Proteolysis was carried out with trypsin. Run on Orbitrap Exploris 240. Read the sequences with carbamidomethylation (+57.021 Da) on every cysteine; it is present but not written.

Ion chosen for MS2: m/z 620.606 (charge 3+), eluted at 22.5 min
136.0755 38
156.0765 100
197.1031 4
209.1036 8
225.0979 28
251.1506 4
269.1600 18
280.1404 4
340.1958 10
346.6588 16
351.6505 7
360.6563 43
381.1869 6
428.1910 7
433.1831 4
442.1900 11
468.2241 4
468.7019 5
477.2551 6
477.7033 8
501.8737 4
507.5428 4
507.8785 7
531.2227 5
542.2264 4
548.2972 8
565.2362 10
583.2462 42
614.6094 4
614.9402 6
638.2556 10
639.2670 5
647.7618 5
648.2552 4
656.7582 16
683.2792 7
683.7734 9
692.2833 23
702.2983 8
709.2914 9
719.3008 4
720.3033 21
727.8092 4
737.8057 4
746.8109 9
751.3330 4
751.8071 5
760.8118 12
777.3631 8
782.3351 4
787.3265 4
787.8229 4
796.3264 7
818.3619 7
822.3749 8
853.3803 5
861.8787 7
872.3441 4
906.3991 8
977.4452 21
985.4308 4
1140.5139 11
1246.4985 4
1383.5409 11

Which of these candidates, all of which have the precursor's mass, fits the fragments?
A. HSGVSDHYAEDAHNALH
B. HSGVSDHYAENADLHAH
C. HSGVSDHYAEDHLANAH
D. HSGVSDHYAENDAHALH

Select D (HSGVSDHYAENDAHALH). A count of matched b and y ions gives 20 for A, 19 for B, 16 for C and 25 for D.

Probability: 99%
Fragment matches: 136.08: Y immonium | 156.08: y1 | 197.10: a2 | 209.10: AH internal | 225.10: b2 | 251.15: y2-H2O | 269.16: y2 | 280.14: AHA internal | 340.20: y3 | 351.65: b7-H2O++ | 360.66: b7++ | 381.19: b4 | 433.18: b8-H2O++ | 442.19: b8++ | 468.22: b5 | 468.70: b9-H2O++ | 477.26: y4 | 477.70: b9++ | 542.23: b10++ | 548.30: y5 | 565.24: b6-H2O | 583.25: b6 | 614.61: precursor-H2O+++ | 614.94: precursor-NH3+++ | 647.76: b12-H2O++ | 648.26: b12-NH3++ | 656.76: b12++ | 683.28: b13-H2O++ | 683.77: b13-NH3++ | 692.28: b13++ | 702.30: b7-H2O | 720.30: b7 | 751.81: b14-H2O++ | 760.81: b14++ | 777.36: y7 | 787.33: b15-H2O++ | 787.82: b15-NH3++ | 796.33: b15++ | 818.36: y15++ | 861.88: y16++ | 906.40: y8 | 977.45: y9 | 1140.51: y10 | 1383.54: b13